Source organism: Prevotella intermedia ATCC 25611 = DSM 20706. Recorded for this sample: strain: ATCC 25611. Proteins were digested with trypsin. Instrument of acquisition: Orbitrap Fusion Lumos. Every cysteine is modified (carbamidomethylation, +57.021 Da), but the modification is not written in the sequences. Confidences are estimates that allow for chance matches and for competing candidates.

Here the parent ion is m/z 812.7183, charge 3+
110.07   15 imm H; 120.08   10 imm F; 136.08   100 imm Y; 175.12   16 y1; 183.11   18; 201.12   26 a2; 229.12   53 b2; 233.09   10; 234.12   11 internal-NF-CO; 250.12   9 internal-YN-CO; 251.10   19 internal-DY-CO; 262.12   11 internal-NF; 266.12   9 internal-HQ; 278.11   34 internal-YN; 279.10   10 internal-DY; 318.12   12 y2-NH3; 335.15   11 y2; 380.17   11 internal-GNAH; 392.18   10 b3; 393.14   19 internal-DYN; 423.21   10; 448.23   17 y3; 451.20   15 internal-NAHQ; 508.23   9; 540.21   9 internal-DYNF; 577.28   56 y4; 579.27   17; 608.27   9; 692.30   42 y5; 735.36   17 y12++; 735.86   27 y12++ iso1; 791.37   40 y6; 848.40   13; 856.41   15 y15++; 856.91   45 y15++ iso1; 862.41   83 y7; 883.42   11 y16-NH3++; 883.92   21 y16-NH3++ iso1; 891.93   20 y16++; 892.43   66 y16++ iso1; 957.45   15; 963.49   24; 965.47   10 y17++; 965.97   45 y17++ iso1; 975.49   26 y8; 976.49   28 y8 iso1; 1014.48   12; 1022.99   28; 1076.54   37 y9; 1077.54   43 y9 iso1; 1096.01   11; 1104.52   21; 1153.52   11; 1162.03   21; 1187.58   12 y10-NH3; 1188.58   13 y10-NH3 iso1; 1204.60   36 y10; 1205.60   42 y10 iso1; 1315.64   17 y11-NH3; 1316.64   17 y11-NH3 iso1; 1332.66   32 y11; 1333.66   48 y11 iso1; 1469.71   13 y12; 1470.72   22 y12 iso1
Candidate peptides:
1. IDYNFAGNAHQQTIAVDELCR isolated at M+1 - 60%
2. IDYNFAGDAHQQTIAVDELCR - 30%